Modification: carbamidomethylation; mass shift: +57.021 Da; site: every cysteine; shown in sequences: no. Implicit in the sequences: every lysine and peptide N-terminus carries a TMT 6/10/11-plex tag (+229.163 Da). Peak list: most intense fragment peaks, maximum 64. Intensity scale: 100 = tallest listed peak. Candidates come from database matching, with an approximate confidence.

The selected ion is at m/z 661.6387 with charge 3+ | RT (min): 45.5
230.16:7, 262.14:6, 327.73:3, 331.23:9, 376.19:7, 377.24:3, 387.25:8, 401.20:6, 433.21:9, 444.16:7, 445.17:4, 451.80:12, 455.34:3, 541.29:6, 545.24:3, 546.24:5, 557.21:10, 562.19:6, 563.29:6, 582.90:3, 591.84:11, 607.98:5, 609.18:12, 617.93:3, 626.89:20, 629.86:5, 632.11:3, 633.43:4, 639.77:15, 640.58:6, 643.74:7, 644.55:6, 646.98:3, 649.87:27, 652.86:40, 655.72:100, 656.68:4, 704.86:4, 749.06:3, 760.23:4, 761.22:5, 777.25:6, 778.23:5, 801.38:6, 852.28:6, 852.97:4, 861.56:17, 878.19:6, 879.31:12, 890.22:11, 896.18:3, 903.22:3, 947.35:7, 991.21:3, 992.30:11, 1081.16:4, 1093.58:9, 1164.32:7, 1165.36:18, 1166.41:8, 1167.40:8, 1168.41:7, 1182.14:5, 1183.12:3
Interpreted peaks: 262.14 [y2] | 451.80 [b7 2+] | 541.29 [y9 2+] | 557.21 [b4] | 591.84 [y10 2+] | 609.18 [b10-H2O 2+ or b10-NH3 2+] | 617.93 [b10 2+] | 655.72 [parent-H2O 3+] | 801.38 [b6] | 861.56 [b14 2+] | 1165.36 [y10-NH3] | 1166.41 [y10-NH3 M+1]
Candidate: GGVNPFTN(deam)GCCNNVSR
Probability correct: 55%
Precursor neutral mass: 1981.894 Da

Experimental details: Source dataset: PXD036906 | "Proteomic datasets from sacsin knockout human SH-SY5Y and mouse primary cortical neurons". Sampled organism(s): Mus musculus. Enzyme used for proteolysis: trypsin. Spectra were acquired by CID fragmentation. MS2 resolution: low (0.5 m/z tolerance).